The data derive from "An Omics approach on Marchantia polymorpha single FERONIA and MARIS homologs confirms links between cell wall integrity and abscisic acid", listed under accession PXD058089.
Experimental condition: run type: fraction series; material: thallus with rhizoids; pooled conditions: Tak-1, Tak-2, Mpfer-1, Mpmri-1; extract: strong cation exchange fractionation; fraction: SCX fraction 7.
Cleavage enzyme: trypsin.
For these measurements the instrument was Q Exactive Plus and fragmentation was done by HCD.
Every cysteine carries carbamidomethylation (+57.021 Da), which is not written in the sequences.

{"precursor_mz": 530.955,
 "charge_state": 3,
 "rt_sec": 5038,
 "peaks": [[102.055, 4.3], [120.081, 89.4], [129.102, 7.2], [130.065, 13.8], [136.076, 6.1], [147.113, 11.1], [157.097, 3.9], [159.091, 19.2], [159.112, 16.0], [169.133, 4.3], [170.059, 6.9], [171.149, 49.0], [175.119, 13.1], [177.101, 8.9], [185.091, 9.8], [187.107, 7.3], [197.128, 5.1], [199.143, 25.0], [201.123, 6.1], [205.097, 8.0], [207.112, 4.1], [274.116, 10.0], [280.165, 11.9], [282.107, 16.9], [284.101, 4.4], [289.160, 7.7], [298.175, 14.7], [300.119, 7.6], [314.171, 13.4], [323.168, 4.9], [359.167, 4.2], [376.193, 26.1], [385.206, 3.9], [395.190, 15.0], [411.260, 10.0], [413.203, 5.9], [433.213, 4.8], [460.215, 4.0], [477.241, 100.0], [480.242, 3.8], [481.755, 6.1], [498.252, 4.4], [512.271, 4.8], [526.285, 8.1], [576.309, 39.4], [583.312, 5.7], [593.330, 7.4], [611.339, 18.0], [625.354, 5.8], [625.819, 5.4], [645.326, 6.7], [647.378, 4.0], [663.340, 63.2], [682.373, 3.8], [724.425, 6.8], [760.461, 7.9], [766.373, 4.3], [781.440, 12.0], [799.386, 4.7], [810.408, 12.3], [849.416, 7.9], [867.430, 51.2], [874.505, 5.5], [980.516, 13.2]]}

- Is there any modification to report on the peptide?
  No modification to report.

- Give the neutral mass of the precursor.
  In daltons, 1589.843, from (m/z − 1.00728) × 3.

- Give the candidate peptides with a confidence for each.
  VVDPSLLGFSVTSNR (almost certain)

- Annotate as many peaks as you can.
  175.119	y1+ +R
289.160	y2+ +N
376.193	y3+ +S
477.241	y4+ +T
576.309	y5+ +V
663.340	y6+ +S
810.408	y7+ +F
867.430	y8+ +G
980.516	y9+ +L
199.143	b2+ +VV
314.171	b3+ +D
498.252	b5+ +PS
611.339	b6+ +L
724.425	b7+ +L
781.440	b8+ +G
359.167	y3-NH3+
460.215	y4-NH3+
645.326	y6-H2O+
323.168	y6-H2O++
849.416	y8-H2O+
481.755	y9-H2O++
480.242	b5-H2O+
593.330	b6-H2O+
171.149	a2+
157.097	int PS-CO
159.112	int SV-CO
177.101	int GF-CO
185.091	int PS
187.107	int SV
201.123	int SL
205.097	int GF
280.165	int PSL-H2O
282.107	int DPS-H2O
298.175	int PSL
300.119	int DPS
411.260	int PSLL
413.203	int DPSL
120.081	F immonium

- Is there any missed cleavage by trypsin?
  No site was missed.